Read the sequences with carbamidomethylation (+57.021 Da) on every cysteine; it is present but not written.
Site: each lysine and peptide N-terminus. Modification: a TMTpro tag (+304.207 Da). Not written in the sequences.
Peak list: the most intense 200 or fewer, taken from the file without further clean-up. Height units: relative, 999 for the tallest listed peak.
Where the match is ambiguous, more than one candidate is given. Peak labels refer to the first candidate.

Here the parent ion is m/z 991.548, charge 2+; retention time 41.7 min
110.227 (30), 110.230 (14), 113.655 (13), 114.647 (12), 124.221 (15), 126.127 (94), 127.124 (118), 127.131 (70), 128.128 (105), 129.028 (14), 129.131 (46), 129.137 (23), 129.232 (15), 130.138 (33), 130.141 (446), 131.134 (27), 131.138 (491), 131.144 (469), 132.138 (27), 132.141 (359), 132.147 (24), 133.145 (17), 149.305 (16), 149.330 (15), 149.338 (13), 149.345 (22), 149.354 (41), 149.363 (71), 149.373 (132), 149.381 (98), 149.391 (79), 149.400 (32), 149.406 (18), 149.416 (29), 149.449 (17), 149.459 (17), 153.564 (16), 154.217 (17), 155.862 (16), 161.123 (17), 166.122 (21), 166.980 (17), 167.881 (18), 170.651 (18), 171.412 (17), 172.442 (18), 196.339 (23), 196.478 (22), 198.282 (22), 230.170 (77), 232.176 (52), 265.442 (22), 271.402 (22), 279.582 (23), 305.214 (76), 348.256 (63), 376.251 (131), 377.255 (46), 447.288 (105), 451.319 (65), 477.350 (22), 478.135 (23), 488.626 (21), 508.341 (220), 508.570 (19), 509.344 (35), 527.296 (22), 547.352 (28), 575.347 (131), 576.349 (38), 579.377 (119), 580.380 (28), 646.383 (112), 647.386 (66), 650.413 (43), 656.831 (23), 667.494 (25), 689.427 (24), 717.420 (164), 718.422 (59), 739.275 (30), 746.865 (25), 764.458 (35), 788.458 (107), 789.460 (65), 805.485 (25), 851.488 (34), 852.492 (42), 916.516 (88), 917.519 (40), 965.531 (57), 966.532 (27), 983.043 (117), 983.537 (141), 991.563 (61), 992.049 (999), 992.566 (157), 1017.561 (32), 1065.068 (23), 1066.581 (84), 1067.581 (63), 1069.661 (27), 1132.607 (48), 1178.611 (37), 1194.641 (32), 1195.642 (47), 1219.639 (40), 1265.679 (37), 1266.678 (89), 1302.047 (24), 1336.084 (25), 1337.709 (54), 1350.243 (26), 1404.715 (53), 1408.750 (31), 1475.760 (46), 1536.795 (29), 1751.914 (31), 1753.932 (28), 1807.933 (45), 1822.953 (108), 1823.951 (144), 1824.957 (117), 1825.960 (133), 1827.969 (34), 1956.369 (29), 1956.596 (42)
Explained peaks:
m/z 451.32: y1 +K
m/z 508.34: y2 +G
m/z 579.38: y3 +A
m/z 650.41: y4 +A
m/z 764.46: y5 +N
m/z 851.49: y6 +S
m/z 965.53: y7 +N
m/z 1066.58: y8 +T
m/z 1194.64: y9 +Q
m/z 1265.68: y10 +A
m/z 376.25: b1 +A
m/z 447.29: b2 +A
m/z 575.35: b3 +Q
m/z 646.38: b4 +A
m/z 717.42: b5 +A
m/z 788.46: b6 +A
m/z 916.52: b7 +Q
m/z 1017.56: b8 +T
m/z 348.26: a1
m/z 547.35: a3
m/z 689.43: a5
m/z 983.04: precursor-NH3++
m/z 305.21: tag ion
m/z 126.13: reporter ion
m/z 127.12: reporter ion
m/z 127.13: reporter ion
m/z 128.13: reporter ion
m/z 129.13: reporter ion
m/z 129.14: reporter ion
m/z 130.14: reporter ion
m/z 130.14: reporter ion
m/z 131.13: reporter ion
m/z 131.14: reporter ion
m/z 131.14: reporter ion
m/z 132.14: reporter ion
m/z 132.14: reporter ion
m/z 132.15: reporter ion
m/z 133.15: reporter ion
m/z 377.26: b1 13C
m/z 509.34: y2 13C
m/z 576.35: b3 13C
m/z 580.38: y3 13C
m/z 647.39: b4 13C
m/z 718.42: b5 13C
m/z 789.46: b6 13C
m/z 917.52: b7 13C
m/z 966.53: y7 13C
m/z 983.54: precursor-NH3++ 13C
m/z 1067.58: y8 13C
m/z 1195.64: y9 13C
Sequences that fit:
* AAQAAAQTNSNAAGK 99%
Theoretical neutral mass: 1981.0838 Da | Share of listed intensity explained: 56% | Backbone bonds with an ion: 14 of 14 | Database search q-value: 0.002 | Measured neutral mass: 1981.081 Da

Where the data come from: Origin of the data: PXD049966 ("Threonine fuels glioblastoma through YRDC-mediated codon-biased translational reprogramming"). Sample origin: Homo sapiens. Cell pellets lysed in NP-40 buffer with protease and phosphatase inhibitors; 50 µg protein trypsin-digested, TMTpro labelled, fractionated, and analysed on an Orbitrap Fusion Lumos with MS2 acquisition. The sample: strain: GSC456; material: glioblastoma stem cells; health: glioblastoma; fraction: 04. Digested with trypsin. Measured on Orbitrap Fusion Lumos (HCD).